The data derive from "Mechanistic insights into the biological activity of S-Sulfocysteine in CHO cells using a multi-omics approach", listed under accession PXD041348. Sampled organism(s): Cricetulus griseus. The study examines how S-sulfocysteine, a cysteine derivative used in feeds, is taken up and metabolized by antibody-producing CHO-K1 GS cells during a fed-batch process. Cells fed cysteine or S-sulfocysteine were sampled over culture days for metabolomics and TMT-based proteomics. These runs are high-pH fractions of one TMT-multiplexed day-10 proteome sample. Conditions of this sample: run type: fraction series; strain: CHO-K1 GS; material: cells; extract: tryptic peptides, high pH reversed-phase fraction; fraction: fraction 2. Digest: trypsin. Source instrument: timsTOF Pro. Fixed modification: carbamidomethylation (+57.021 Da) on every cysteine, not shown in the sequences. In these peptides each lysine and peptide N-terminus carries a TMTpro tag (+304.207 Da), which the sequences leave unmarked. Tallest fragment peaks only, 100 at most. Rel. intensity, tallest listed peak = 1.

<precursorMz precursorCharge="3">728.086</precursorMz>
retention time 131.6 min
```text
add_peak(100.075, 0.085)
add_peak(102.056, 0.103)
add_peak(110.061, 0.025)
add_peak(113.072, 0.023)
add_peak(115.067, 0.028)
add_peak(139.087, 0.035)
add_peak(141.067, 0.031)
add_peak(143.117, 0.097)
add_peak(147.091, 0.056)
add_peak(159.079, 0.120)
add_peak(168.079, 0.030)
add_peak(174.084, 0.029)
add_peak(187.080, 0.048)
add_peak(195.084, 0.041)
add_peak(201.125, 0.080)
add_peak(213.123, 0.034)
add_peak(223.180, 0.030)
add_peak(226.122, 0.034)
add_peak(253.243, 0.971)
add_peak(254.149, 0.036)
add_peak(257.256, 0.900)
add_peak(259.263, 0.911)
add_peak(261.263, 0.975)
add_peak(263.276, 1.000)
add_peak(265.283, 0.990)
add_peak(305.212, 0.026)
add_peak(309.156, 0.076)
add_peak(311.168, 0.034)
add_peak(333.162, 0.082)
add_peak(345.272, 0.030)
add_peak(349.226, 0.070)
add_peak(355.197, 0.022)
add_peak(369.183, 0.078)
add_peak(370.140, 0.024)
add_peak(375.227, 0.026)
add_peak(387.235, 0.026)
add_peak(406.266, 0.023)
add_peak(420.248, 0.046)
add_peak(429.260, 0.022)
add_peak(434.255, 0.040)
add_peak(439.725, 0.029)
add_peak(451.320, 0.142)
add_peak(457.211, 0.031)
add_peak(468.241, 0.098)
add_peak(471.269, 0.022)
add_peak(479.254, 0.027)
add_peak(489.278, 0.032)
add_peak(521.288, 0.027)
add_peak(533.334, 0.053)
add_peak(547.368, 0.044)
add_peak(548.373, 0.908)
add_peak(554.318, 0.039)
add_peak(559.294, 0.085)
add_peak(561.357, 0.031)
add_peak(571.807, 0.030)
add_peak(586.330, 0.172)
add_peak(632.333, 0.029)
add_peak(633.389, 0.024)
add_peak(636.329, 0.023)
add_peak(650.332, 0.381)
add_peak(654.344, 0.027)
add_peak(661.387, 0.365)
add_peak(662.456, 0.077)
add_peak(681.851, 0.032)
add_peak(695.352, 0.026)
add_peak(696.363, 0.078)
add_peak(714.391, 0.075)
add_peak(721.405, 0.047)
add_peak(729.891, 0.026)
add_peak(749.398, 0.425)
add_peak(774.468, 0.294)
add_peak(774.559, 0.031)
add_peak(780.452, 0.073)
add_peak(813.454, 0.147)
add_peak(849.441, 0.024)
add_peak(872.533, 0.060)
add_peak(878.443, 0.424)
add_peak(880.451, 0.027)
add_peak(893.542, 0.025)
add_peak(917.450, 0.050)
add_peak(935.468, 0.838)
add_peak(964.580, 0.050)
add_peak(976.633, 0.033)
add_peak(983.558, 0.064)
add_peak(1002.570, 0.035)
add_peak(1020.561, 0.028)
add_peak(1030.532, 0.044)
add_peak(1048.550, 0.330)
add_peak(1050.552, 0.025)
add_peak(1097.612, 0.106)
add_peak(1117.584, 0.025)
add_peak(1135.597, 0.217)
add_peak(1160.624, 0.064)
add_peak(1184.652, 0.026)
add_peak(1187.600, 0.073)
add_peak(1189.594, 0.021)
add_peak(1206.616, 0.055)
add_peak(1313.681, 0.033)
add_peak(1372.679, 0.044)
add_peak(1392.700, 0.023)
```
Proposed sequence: DTEVEGLSATTLLPK [near certain]
Modified residues: only the fixed ones
Molecular formula: C84[13C]14H166N18[15N]4O32
Calculated monoisotopic mass: 2181.2390 Da
Matched intensity: 28%
Taxon: Cricetulus griseus
Measured neutral mass: 2181.236 Da
Annotation:
- 102.06: immonium E
- 305.21: tag ion
- 420.25: b1
- 451.32: y1
- 521.29: b2
- 548.37: y2
- 650.33: b3
- 721.41: a4
- 749.40: b4
- 878.44: b5
- 917.45: b6-H2O
- 935.47: b6
- 976.63: y6
- 1030.53: b7-H2O
- 1048.55: b7
- 1117.58: b8-H2O
- 1206.62: b9